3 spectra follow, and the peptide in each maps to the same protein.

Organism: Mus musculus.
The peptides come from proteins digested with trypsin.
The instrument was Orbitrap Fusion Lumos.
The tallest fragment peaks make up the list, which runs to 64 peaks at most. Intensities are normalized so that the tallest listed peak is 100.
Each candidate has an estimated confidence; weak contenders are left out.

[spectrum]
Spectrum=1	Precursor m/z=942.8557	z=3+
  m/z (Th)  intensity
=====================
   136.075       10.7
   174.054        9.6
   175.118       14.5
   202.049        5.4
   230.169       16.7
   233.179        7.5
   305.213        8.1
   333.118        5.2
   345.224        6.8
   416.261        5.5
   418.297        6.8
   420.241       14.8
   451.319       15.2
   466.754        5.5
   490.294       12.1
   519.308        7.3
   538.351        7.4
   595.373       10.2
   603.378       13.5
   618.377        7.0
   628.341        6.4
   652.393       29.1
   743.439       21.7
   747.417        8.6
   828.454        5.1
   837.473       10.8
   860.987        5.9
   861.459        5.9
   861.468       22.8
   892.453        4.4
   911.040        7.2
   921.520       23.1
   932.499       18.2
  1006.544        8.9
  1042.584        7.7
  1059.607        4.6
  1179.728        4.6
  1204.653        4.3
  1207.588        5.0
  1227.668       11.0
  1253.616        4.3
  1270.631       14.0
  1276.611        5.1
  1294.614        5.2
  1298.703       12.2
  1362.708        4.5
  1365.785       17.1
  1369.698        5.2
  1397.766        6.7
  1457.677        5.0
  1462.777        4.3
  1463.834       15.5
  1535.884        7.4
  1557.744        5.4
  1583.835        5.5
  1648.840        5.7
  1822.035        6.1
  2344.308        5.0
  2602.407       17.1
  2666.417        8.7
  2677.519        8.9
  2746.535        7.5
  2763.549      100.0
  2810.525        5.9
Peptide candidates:
  [TMTpro]-DVVEK[TMTpro]GEVAGQTLSLM[Oxidation]EQLR (very strong)
What each peak is:
175.12 y1 +R
416.26 y3 +QL
892.45 y7
1362.71 y12
420.24 b1 +[TMTpro]-D
519.31 b2 +V
618.38 b3 +V
747.42 b4 +E
1179.73 b5 +K[TMTpro]
1365.79 b7 +GE
1535.88 b9 +VA
860.99 b11^2+ +GQ
1822.04 b12 +T
628.34 y5-CH4SO
828.45 y7-CH4SO
1042.58 y9-CH4SO
1227.67 y11-CH4SO
1298.70 y12-CH4SO
1397.77 y13-CH4SO
1583.84 y15-CH4SO
1059.61 b15-NH3^2+
921.52 precursor-CH4SO^3+
305.21 intact tag

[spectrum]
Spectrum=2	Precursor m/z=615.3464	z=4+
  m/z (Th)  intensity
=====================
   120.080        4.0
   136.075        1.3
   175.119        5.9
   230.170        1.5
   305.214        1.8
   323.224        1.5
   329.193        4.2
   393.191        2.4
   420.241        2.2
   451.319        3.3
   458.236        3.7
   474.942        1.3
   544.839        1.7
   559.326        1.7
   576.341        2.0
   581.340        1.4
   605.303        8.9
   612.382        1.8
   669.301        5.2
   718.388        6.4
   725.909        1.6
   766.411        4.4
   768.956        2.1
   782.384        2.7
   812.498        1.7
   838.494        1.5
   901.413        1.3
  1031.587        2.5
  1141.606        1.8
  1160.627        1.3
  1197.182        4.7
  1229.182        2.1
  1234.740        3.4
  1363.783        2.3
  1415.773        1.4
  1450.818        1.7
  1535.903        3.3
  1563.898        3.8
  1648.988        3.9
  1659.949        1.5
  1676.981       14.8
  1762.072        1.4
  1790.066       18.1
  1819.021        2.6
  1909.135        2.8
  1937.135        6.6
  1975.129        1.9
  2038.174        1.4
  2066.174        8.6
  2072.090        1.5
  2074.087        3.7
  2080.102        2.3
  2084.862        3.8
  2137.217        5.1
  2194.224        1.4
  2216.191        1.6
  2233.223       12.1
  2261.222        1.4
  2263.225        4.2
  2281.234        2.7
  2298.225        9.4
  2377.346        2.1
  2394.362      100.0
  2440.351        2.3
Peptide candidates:
  [TMTpro]-DRPK[TMTpro]EESLLLFEAM[Oxidation]R (very strong)
What each peak is:
175.12 y1 +R
393.19 y3 +AM[Oxidation]
669.30 y5 +FE
782.38 y6 +L
420.24 b1 +[TMTpro]-D
576.34 b2 +R
1234.74 b5 +PK[TMTpro]E
1363.78 b6 +E
1450.82 b7 +S
725.91 b7^2+
1563.90 b8 +L
1676.98 b9 +L
1790.07 b10 +L
1937.14 b11 +F
2066.17 b12 +E
2137.22 b13 +A
329.19 y3-CH4SO
458.24 y4-CH4SO
605.30 y5-CH4SO
718.39 y6-CH4SO
1031.59 y9-CH4SO
1160.63 y10-CH4SO
1819.02 y13-CH4SO
1975.13 y14-CH4SO
544.84 b4-NH3^2+
1659.95 b9-NH3
1535.90 a8
1648.99 a9
1762.07 a10
1909.14 a11
2038.17 a12
120.08 imm F
305.21 intact tag

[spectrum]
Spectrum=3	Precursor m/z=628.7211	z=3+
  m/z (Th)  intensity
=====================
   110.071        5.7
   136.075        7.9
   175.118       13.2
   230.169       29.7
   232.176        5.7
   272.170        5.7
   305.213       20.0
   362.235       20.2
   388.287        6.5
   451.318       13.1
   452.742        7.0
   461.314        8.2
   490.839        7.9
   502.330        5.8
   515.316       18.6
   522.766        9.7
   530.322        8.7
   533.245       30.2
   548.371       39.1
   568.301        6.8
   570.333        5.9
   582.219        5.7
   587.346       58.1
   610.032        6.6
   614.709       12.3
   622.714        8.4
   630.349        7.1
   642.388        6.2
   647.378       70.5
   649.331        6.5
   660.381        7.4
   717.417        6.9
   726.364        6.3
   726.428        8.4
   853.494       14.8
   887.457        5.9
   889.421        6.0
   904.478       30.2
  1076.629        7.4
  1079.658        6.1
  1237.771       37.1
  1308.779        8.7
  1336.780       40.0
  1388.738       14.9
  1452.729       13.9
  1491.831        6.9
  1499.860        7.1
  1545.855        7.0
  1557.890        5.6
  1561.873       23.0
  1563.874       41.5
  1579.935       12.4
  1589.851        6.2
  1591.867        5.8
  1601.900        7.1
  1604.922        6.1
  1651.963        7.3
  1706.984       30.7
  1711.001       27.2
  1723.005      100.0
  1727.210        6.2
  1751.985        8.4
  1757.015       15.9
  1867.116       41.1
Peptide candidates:
  [TMTpro]-RADAGEK[TMTpro]PK[TMTpro] (very strong)
What each peak is:
451.32 y1 +K[TMTpro]
548.37 y2 +P
490.84 y3^2+ +K[TMTpro]
1237.77 y6 +AGE
461.31 b1 +[TMTpro]-R
647.38 b3 +AD
904.48 b6 +AGE
452.74 b6^2+
1336.78 b7 +K[TMTpro]
717.42 b8^2+ +P
630.35 b3-NH3
887.46 b6-NH3
660.38 b7-NH3^2+
1308.78 a7
622.71 precursor-H2O^3+
305.21 intact tag

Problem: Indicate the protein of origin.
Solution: Glutamine--tRNA ligase (Qars1, Q8BML9).

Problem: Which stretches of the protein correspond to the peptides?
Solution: DVVEKGEVAGQTLSLMEQLR (206-225), DRPKEESLLLFEAMR (377-391), RADAGEKPK (667-675).

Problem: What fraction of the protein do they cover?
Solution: Out of 775 residues, 44; that is 6%.